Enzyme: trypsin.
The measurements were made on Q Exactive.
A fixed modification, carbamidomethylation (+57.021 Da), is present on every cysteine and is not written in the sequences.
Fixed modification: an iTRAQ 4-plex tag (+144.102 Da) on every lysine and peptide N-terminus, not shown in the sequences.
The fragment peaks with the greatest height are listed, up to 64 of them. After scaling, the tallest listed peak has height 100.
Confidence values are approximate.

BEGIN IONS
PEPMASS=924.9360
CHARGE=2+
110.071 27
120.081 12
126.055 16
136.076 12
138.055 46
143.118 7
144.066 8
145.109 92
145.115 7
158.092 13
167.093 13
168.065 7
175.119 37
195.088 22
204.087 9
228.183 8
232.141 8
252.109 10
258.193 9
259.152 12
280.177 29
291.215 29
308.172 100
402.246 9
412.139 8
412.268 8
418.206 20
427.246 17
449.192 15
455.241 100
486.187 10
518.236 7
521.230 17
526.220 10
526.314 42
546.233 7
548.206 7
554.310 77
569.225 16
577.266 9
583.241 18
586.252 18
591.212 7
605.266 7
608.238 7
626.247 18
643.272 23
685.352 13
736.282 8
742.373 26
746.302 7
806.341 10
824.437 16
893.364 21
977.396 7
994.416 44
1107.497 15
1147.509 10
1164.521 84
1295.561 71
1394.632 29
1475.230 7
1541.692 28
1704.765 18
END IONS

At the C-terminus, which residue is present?
R, arginine.

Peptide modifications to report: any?
No, none to report.

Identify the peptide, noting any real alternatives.
YFVMGITSYGHGCGR, high, 99%

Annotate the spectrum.
110.07 -> immonium H, 120.08 -> immonium F, 136.08 -> immonium Y, 145.11 -> intact tag, 158.09 -> y1-NH3, 167.09 -> internal-GH-CO, 175.12 -> y1, 195.09 -> internal-GH, 232.14 -> y2, 252.11 -> internal-GHG, 280.18 -> a1, 308.17 -> b1, 412.14 -> internal-GHGC, 427.25 -> a2, 449.19 -> y4, 455.24 -> b2, 526.31 -> a3, 554.31 -> b3, 569.23 -> y5-NH3, 586.25 -> y5, 626.25 -> y6-NH3, 643.27 -> y6, 685.35 -> b4, 742.37 -> b5, 806.34 -> y7, 893.36 -> y8, 977.40 -> y9-NH3, 994.42 -> y9, 1107.50 -> y10, 1164.52 -> y11, 1295.56 -> y12, 1394.63 -> y13, 1541.69 -> y14

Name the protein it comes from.
Transmembrane protease serine 12 (Tmprss12, Q3V0Q7), residues 270 to 284.